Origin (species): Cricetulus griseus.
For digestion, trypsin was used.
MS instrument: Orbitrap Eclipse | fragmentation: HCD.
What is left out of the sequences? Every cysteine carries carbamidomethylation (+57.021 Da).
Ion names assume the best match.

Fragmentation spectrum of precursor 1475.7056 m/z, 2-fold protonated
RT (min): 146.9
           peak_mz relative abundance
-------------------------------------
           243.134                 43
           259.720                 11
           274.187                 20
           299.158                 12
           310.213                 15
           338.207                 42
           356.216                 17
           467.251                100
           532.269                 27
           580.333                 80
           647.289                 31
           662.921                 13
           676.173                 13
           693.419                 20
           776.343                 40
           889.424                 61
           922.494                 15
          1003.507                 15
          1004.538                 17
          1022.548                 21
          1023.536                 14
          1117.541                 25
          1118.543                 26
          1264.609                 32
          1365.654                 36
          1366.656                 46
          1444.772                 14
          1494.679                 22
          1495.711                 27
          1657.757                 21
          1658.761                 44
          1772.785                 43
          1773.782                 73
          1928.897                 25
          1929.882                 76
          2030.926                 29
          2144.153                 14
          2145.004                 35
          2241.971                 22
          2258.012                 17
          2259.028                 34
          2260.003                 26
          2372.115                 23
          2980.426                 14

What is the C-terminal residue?
Arginine, i.e. R.

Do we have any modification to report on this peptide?
Yes, modified as follows: cyclisation to pyroglutamate on the N-terminus.

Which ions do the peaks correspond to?
274.19 y2+
532.27 y4+
776.34 y6+
889.42 y7+
1117.54 y9+
1264.61 y10+
1365.65 y11+
1494.68 y12+
1657.76 y13+
1772.79 y14+
2258.01 y19+
338.21 b3+
467.25 b4+
580.33 b5+
693.42 b6+
1022.55 b9+
1004.54 b9-H2O+
310.21 a3+
243.13 int(LE)
356.22 int(ILE)
1118.54 y9+ 13C
1366.66 y11+ 13C
1773.78 y14+ 13C
2259.03 y19+ 13C

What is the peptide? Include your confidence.
(pyro)-QILEILNNTGVDYETFDILEDEEVR
Conf.: almost certain

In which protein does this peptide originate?
Glutaredoxin-3 (Glrx3, A0A8C2MFP7), residues 268 to 292.

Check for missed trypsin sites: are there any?
None were missed.

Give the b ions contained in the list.
b3, b4, b5, b6 and b9.